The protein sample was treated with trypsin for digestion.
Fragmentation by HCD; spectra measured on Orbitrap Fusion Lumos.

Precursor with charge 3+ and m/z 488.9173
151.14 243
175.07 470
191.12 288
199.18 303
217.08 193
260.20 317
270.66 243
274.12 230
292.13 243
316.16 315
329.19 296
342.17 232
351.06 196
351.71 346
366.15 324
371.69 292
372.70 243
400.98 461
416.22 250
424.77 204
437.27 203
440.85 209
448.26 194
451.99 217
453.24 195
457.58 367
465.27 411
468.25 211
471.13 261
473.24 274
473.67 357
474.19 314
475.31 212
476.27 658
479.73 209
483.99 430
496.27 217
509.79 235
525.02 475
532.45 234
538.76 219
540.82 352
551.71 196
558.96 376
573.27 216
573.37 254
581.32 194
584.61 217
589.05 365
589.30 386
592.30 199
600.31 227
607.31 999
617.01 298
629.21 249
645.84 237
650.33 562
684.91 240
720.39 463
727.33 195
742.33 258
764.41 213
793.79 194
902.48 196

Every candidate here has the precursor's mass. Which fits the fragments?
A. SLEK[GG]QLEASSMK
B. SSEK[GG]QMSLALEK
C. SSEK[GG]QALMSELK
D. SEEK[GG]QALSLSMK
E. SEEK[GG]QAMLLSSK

Choice C (SSEK[GG]QALMSELK).

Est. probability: 99%
Annotated peaks:
175.07 → b2
260.20 → y2
476.27 → y4
581.32 → y9^2+
589.30 → y5-H2O
607.31 → y5
645.84 → y10^2+
720.39 → y6
727.33 → b6-H2O